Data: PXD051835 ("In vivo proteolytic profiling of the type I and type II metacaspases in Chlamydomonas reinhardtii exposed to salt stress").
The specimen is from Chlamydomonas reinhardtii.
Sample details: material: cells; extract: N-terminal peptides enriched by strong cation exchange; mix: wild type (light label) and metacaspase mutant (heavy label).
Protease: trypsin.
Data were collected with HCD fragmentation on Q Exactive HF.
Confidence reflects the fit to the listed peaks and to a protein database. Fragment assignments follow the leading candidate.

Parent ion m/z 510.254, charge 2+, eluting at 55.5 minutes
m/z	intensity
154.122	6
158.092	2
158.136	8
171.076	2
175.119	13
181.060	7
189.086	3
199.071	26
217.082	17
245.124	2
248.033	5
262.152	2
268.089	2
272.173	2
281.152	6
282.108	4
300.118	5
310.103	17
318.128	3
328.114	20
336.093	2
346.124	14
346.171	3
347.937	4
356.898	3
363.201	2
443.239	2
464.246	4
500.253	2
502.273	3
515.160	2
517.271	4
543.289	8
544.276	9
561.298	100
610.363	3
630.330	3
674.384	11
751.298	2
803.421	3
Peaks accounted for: y1-NH3 = 158.092; y1 = 175.119; a2 = 189.086; b2-H2O = 199.071; b2 = 217.082; y2-NH3 = 245.124; y2 = 262.152; y5^2+ = 281.152; a3 = 318.128; b3-H2O = 328.114; b3 = 346.124; y3-NH3 = 346.171; y3 = 363.201; y4 = 464.246; y5-H2O = 543.289; y5-NH3 = 544.276; y5 = 561.298; y6 = 674.384; y7 = 803.421
Ranked matches:
  [+42.0106]-SSEIPTTSR (99%)
Protein match: TauD/TfdA-like domain-containing protein (CHLRE_13g569400v5, A8HS86) | Location: 2-10 | Observed mass: 1018.493 Da